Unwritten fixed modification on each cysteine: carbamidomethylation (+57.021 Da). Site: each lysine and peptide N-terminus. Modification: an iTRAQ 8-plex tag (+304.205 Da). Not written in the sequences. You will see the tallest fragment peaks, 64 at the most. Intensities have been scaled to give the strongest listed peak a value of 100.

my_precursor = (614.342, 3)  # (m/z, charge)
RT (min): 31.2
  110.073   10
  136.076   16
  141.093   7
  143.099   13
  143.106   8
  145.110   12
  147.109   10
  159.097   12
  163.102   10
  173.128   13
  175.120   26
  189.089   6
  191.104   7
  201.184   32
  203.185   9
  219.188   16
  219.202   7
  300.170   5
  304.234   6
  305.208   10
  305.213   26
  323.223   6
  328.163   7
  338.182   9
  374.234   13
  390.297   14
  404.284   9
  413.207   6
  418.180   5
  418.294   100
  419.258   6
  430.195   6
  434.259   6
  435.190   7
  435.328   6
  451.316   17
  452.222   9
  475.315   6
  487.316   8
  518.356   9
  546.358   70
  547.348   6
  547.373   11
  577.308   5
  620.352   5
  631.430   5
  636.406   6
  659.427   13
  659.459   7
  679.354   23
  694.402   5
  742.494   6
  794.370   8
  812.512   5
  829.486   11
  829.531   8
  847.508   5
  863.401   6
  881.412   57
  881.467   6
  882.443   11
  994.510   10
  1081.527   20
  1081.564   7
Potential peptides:
1) LQLTSISDNLNYR (0.99)
Elemental formula: C73[13C]7H133N22[15N]O26
Calculated monoisotopic mass: 1839.9997 Da
Cleavages seen: 11 of 12
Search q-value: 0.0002
Source protein: Exosome complex exonuclease RRP44 homolog A (Ahy_B10g100357, A0A444WWE1)
Organism: Arachis hypogaea
Neutral mass: 1840.004 Da
Stretches of unproven order: N9-L10
Assignments:
- b1, 418.294
- b2, 546.358
- y7, 881.412
- y1, 175.120
- tag ion, 305.213
- y5, 679.354
- y9, 1081.527
- immonium Y, 136.076
- a1, 390.297
- b3, 659.427
- y8, 994.510
- y2, 338.182
- a2, 518.356
- y3, 452.222
- y6, 794.370
- int. ISDN, 430.195
- y7-H2O, 863.401
- b5, 847.508

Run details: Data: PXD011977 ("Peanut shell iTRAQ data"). The sample derives from Arachis hypogaea. Experimental condition: run type: fraction series; material: shell; extract: high-pH reversed-phase peptide fraction; itraq channels: mixed treatment conditions. Protease used: trypsin. Tandem mass spectra were obtained on TripleTOF 5600.